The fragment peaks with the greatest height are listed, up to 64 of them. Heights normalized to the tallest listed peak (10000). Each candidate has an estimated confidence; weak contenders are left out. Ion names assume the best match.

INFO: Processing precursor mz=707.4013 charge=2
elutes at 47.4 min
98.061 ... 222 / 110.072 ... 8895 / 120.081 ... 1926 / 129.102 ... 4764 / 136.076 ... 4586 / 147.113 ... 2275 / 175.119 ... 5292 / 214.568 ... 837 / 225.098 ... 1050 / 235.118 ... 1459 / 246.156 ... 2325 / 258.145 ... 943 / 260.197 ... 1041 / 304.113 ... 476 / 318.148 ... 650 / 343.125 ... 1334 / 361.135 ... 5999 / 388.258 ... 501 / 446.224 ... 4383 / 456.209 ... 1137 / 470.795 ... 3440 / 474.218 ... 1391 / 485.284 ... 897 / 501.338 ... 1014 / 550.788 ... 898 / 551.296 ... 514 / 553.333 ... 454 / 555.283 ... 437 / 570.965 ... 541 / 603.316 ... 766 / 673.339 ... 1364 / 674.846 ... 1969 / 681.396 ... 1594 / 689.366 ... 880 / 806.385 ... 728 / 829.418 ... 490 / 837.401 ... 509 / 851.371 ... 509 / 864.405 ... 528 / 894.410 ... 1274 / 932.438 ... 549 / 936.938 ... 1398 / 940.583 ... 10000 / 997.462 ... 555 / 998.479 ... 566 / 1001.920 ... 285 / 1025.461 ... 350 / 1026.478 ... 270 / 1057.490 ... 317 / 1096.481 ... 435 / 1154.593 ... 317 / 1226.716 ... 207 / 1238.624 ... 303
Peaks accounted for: 129.102 is y1-H2O, 147.113 is y1, 260.197 is y2, 304.113 is b3, 343.125 is b4-H2O, 361.135 is b4, 388.258 is y3, 446.224 is a5, 456.209 is b5-H2O, 470.795 is y8^2, 474.218 is b5, 501.338 is y4, 553.333 is int(PVKDL), 681.396 is int(PVKDLQ), 940.583 is y8
ID: TSDGIPVKDLQLK (near certain, 99%)
Chemical formula: C62H108N16O21
Mass error: +0.4 ppm
Matched intensity: 46%
Bonds covered: 7 of 12
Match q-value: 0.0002
Source protein: RNA binding motif protein 6 (Rbm6, S4R1W5)
Residues: 478-490
Organism: Mus musculus
Observed mass: 1412.788 Da
Residues whose order the peaks leave open: T1-D3, P6-D9

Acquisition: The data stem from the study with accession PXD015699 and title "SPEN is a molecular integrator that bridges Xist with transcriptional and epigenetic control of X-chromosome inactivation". Sample organism: Mus musculus. Nuclear extracts from 50 million cells, sonication and Benzonase digestion, overnight GFP-trap magnetic agarose immunoprecipitation, five washes. Conditions of this sample: material: nuclear extract; extract: GFP-trap immunoprecipitate. The peptides result from digestion with trypsin. The instrument was Q Exactive HF-X, and the fragmentation method was HCD.